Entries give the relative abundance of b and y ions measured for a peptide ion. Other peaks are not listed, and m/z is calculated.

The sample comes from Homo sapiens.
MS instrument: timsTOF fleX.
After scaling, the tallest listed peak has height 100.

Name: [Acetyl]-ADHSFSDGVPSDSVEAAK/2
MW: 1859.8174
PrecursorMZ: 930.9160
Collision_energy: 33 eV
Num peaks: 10
453.173 50 b4
600.241 42 b5
604.330 54 y6
687.273 56 b6
802.300 76 b7
859.322 32 b8
903.442 61 y9
958.390 100 b9
1059.532 63 y11
1174.559 58 y12

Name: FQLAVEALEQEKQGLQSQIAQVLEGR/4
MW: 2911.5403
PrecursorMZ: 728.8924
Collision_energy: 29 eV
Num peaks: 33
276.134 61 b2
351.201 61 y6++
361.183 66 y3
389.218 55 b3
460.255 16 b4
474.267 31 y4
507.291 63 y9++
550.807 46 y10++
559.324 32 b5
573.336 45 y5
614.836 51 y11++
671.378 53 y12++
688.366 20 b6
693.867 65 b12++
701.394 85 y6
759.404 18 b7
772.431 100 y7
827.965 57 y15++
842.949 70 b15++
872.488 35 b8
885.515 49 y8
906.978 68 b16++
1013.574 12 y9
1014.523 39 b18++
1021.037 32 y18++
1071.066 30 b19++
1077.579 39 y19++
1100.606 6 y10
1170.613 47 b21++
1228.664 13 y11
1258.631 34 b11
1514.785 9 b13
1684.891 28 b15

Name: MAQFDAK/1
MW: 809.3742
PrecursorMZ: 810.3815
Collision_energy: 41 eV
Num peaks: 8
331.143 100 b3
333.177 31 y3
478.212 76 b4
480.245 56 y4
593.239 51 b5
608.304 56 y5
664.276 37 b6
679.341 30 y6

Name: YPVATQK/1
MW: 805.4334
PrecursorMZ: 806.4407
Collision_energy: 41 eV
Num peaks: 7
376.219 83 y3
431.229 37 b4
447.256 100 y4
532.277 97 b5
546.325 24 y5
643.377 78 y6
660.335 55 b6

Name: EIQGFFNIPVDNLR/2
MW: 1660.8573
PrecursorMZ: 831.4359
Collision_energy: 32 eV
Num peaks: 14
371.193 37 b3
428.214 51 b4
517.273 17 y4
575.282 31 b5
616.341 57 y5
713.394 100 y6
722.351 41 b6
826.478 33 y7
836.394 57 b7
940.521 43 y8
949.478 32 b8
1087.589 41 y9
1234.658 6 y10
1291.679 31 y11

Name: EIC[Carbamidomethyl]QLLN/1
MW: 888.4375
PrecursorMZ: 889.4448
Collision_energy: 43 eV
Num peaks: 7
359.229 36 y3
403.165 36 b3
487.287 35 y4
531.223 33 b4
644.307 100 b5
647.318 38 y5
757.391 60 b6

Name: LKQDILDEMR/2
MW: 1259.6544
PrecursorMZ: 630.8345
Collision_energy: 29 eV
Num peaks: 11
242.186 27 b2
435.202 34 y3
485.272 36 b4
550.229 57 y4
598.356 42 b5
663.313 30 y5
711.440 49 b6
776.397 43 y6
826.467 44 b7
891.424 100 y7
1019.483 96 y8

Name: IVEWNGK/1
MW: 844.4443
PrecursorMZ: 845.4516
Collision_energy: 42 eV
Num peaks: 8
318.177 86 y3
342.202 63 b3
504.257 100 y4
528.282 91 b4
633.299 57 y5
642.325 45 b5
699.346 74 b6
732.367 88 y6